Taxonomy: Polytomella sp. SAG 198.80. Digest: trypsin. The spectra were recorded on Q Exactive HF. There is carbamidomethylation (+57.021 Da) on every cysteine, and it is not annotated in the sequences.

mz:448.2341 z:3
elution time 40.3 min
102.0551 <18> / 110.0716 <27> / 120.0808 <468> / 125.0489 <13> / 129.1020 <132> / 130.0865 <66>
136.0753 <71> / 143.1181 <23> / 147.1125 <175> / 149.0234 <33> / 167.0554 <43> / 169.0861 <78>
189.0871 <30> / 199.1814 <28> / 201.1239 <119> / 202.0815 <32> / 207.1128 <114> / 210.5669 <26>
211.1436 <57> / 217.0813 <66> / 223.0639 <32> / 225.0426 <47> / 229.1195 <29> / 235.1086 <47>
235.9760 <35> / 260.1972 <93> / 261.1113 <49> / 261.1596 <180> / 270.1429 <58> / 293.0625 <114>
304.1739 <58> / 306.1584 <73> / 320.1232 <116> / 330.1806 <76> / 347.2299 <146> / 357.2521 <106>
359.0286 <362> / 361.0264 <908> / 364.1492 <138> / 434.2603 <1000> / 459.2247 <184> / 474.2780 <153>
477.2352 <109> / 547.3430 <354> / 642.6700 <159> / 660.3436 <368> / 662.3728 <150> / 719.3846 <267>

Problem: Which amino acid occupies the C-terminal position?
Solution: Lysine, symbol K.

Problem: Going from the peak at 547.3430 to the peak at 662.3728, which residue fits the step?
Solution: Delta = 115.0298; match: aspartate (D) (residue mass 115.0269).

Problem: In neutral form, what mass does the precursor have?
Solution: (m/z − 1.00728) × 3 = 1341.680 Da.

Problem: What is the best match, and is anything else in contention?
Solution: IFSEFGDISSLK
Match confidence: 99%
Lower-ranked matches: -

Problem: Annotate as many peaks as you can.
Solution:
- y1, 147.1125
- y2, 260.1972
- y3, 347.2299
- y4, 434.2603
- y5, 547.3430
- y6, 662.3728
- y7, 719.3846
- b2, 261.1596
- b4, 477.2352
- y1-H2O, 129.1020
- y1-NH3, 130.0865
- b3-H2O, 330.1806
- b4-H2O, 459.2247
- int SE-CO, 189.0871
- int IS, 201.1239
- int FS-CO, 207.1128
- int SE, 217.0813
- int DI, 229.1195
- int FS, 235.1086
- int FGD, 320.1232
- int FSE, 364.1492
- Imm-E, 102.0551
- Imm-F, 120.0808

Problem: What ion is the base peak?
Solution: The annotation at m/z 434.2603 is y4, which stands for the last 4 residues (SSLK), charge 1+.

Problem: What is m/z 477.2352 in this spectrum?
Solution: You are looking at b4 at m/z 477.2352, which corresponds to the first 4 residues (IFSE), charge 1+.

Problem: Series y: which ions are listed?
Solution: y1, y2, y3, y4, y5, y6 and y7.